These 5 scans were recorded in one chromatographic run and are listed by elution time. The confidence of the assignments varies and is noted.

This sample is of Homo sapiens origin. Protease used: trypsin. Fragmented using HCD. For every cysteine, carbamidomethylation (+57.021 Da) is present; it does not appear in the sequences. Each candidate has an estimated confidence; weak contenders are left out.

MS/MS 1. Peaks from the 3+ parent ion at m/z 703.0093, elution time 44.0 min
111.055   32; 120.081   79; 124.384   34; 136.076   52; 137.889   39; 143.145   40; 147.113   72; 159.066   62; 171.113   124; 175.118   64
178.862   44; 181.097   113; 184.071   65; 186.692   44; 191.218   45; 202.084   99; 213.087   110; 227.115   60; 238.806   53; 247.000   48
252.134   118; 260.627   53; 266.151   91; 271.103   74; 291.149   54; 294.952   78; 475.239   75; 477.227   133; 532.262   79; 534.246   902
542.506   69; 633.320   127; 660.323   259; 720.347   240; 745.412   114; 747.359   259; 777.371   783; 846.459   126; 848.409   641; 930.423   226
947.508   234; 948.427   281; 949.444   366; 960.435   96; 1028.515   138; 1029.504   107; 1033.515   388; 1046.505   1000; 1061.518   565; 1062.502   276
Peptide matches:
* NRGFGQSNSLPTAGSVGGGMGR | 0.99
Mods: none
Mass error: +1.7 ppm
Explained intensity: 72%
Taxon: Homo sapiens
Peak labels: y1 at 175.12 | y5 at 477.23 | y6 at 534.25 | y7 at 633.32 | y8 at 720.35 | y9 at 777.37 | y10 at 848.41 | y11 at 949.44 | y12 at 1046.51 | b4 at 475.24 | b5 at 532.26 | b6 at 660.32 | b7 at 747.36 | b9 at 948.43 | b10 at 1061.52 | b9-H2O at 930.42 | a10 at 1033.52 | internal SN-H2O at 184.07 | internal SN at 202.08 | F immonium at 120.08

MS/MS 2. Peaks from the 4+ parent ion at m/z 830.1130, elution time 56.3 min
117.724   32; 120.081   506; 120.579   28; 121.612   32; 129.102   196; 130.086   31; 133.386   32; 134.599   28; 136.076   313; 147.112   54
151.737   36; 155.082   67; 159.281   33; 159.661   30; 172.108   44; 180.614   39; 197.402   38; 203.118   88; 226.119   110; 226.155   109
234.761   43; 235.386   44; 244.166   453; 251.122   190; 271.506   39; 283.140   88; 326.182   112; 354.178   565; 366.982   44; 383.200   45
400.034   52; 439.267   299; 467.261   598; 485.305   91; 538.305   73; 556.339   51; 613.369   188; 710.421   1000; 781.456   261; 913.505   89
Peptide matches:
* APDTNKEDDSKDNDSESDYMFMAPGAGAIPK as its M+1 isotope | 0.60
Peak labels: y1 at 147.11 | y2 at 244.17 | y5 at 485.31 | y6 at 556.34 | y7 at 613.37 | y8 at 710.42 | y9 at 781.46 | y1-H2O at 129.10 | y1-NH3 at 130.09 | y2-H2O at 226.16 | internal PG at 155.08 | internal APG at 226.12 | internal PGAG at 283.14 | internal PGAGA at 354.18 | internal PGAGAI at 467.26 | F immonium at 120.08 | Y immonium at 136.08

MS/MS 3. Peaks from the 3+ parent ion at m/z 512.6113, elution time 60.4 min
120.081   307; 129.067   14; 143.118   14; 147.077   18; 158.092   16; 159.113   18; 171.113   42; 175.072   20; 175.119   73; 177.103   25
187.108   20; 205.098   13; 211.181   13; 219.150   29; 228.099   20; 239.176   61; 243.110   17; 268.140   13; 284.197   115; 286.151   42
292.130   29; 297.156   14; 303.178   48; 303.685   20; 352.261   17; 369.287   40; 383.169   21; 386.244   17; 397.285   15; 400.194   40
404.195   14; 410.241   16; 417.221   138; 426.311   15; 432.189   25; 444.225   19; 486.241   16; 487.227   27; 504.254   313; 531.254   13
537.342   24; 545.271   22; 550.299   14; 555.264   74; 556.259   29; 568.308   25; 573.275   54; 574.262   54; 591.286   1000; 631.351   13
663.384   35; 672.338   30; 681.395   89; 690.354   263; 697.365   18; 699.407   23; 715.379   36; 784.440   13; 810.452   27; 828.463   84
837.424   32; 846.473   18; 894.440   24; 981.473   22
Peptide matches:
* LGLLGTSGFVSSNQR | 0.99
Mods: none
Mass error: +1.1 ppm
Explained intensity: 83%
Taxon: Homo sapiens
Peak labels: y1 at 175.12 | y2 at 303.18 | y3 at 417.22 | y4 at 504.25 | y5 at 591.29 | y6 at 690.35 | y7 at 837.42 | y8 at 894.44 | y9 at 981.47 | b2 at 171.11 | b3 at 284.20 | b4 at 397.29 | b8 at 699.41 | b9 at 846.47 | y1-NH3 at 158.09 | y2-NH3 at 286.15 | y3-NH3 at 400.19 | y4-H2O at 486.24 | y4-NH3 at 487.23 | y5-H2O at 573.28 | y5-NH3 at 574.26 | y6-H2O at 672.34 | b6-H2O at 537.34 | b8-H2O at 681.40 | b9-H2O at 828.46 | a2 at 143.12 | a4 at 369.29 | internal SS-CO at 147.08 | internal VS-CO at 159.11 | internal SS at 175.07 | internal GF-CO at 177.10 | internal VS at 187.11 | internal GF at 205.10 | internal NQ at 243.11 | internal SGF at 292.13 | F immonium at 120.08

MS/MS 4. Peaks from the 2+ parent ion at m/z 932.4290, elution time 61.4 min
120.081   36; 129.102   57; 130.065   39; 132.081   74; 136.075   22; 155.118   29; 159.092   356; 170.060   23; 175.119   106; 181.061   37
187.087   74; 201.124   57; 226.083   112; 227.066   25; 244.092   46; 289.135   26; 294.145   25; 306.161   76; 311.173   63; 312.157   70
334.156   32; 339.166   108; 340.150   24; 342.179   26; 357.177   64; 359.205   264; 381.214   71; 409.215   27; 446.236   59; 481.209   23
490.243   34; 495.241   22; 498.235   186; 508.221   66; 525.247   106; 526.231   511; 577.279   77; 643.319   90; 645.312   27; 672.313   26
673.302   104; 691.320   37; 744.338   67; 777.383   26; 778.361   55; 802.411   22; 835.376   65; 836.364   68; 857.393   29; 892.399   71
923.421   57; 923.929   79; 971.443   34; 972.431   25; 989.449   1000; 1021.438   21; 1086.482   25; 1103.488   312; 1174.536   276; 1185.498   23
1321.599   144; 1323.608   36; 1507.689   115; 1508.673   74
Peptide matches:
* QN(+0.98)LWFANPGGSNSMPSR | 0.95
Mods: deamidation on N2
Mass error: +3.5 ppm
Explained intensity: 75%
Taxon: Homo sapiens
Peak labels: y1 at 175.12 | y3 at 359.21 | y4 at 490.24 | y5 at 577.28 | y6 at 691.32 | y7 at 778.36 | y8 at 835.38 | y9 at 892.40 | y10 at 989.45 | y11 at 1103.49 | y12 at 1174.54 | y13 at 1321.60 | y14 at 1507.69 | b2 at 244.09 | b3 at 357.18 | y3-NH3 at 342.18 | y10-H2O at 971.44 | y10-NH3 at 972.43 | b2-H2O at 226.08 | b2-NH3 at 227.07 | b3-H2O at 339.17 | b3-NH3 at 340.15 | b4-H2O at 525.25 | b4-NH3 at 526.23 | b5-H2O at 672.31 | b5-NH3 at 673.30 | b6-NH3 at 744.34 | b7-H2O at 857.39 | p-H2O++ at 923.42 | p-NH3++ at 923.93 | internal WF-CO at 306.16 | internal WF at 334.16 | F immonium at 120.08 | W immonium at 159.09

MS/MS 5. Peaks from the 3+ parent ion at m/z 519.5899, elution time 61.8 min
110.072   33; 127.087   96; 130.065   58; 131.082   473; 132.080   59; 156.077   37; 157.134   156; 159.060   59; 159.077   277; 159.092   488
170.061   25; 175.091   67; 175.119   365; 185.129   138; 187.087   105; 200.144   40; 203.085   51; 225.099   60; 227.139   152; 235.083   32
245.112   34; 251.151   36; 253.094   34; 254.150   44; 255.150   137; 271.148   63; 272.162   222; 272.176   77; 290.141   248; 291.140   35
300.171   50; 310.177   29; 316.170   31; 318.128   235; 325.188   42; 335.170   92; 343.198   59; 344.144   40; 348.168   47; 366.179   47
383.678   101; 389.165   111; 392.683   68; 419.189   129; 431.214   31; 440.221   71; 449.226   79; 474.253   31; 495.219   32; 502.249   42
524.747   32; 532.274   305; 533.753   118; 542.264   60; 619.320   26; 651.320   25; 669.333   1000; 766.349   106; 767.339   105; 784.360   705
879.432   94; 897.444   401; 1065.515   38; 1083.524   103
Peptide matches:
* SALAMWLN(+0.98)HLEDR | 0.99
Mods: deamidation on N8
Mass error: +1.6 ppm
Explained intensity: 83%
Taxon: Homo sapiens
Peak labels: y1 at 175.12 | y3 at 419.19 | y4 at 532.27 | y5 at 669.33 | y5++ at 335.17 | y6 at 784.36 | y6++ at 392.68 | y7 at 897.44 | y7++ at 449.23 | y8 at 1083.52 | y8++ at 542.26 | b2 at 159.08 | b3 at 272.16 | b4 at 343.20 | y5-H2O at 651.32 | y6-H2O at 766.35 | y6-NH3 at 767.34 | y6-H2O++ at 383.68 | y7-H2O at 879.43 | y7-H2O++ at 440.22 | y8-H2O at 1065.52 | y8-NH3++ at 533.75 | b3-H2O at 254.15 | b4-H2O at 325.19 | a2 at 131.08 | internal AL-CO at 157.13 | internal AM-CO at 175.09 | internal AL at 185.13 | internal AM at 203.09 | internal N(+0.98)H-CO at 225.10 | internal HL at 251.15 | internal N(+0.98)H at 253.09 | internal WL-CO at 272.18 | internal WL at 300.17 | internal LAM at 316.17 | internal MW at 318.13 | internal LN(+0.98)H at 366.18 | internal AMW at 389.17 | internal MWL at 431.21 | internal N(+0.98)HLE at 495.22 | internal LAMW at 502.25 | H immonium at 110.07 | W immonium at 159.09